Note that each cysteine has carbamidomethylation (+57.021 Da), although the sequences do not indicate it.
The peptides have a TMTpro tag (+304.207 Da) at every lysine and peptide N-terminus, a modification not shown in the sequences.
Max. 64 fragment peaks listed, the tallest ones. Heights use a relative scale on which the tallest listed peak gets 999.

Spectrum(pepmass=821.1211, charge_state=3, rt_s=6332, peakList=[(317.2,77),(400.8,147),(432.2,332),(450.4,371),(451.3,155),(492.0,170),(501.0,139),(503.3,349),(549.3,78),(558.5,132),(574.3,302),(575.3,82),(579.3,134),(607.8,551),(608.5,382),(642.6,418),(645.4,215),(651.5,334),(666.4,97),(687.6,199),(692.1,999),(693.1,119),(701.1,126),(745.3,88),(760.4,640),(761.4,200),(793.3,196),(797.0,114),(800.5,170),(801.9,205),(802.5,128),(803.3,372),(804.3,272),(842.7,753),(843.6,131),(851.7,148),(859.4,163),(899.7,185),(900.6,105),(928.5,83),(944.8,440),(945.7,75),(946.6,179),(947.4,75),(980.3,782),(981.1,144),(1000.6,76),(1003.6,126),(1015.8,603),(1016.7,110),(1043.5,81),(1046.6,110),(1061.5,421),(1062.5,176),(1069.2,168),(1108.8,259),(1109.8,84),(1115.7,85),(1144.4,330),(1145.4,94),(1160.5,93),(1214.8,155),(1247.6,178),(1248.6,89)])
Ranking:
1) AVVILVTDVSVDSVDAAADAAR [99%]
Modifications: only the fixed ones | Calculated mass: 2460.3396 Da | Precursor mass error: +0.7 ppm | Share of listed intensity explained: 65% | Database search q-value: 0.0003 | Neutral mass: 2460.341 Da
Matched peaks: y3 at 317.2, y4 at 432.2, y5 at 503.3, y6 at 574.3, y7 at 645.4, y8 at 760.4, y9 at 859.4, y10 at 946.6, y11 at 1061.5, y12 at 1160.5, y13 at 1247.6, b4 at 687.6, b5 at 800.5, b6 at 899.7, b7 at 1000.6, b8 at 1115.7, b9 at 1214.8, b10^2+ at 651.5, b11^2+ at 701.1, b13^2+ at 801.9, b14^2+ at 851.7, b17^2+ at 980.3, b18^2+ at 1015.8, b20^2+ at 1108.8, b21^2+ at 1144.4, b11-H2O^2+ at 692.1, b14-H2O^2+ at 842.7, b16^2+ or y19^2+ at 944.8, y21^2+ or y11-H2O at 1043.5, y6 M+1 at 575.3, y8 M+1 at 761.4, b6 M+1 at 900.6, y10 M+1 at 947.4, y11 M+1 at 1062.5, y13 M+1 at 1248.6

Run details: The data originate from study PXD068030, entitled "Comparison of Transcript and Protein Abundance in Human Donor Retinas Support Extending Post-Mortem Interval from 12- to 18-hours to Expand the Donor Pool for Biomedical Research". Source species: Homo sapiens. Enzymatic digestion was performed using trypsin. The instrument was Orbitrap Eclipse, and the fragmentation method was CID. The fragment scans are low resolution (about ±0.5 m/z).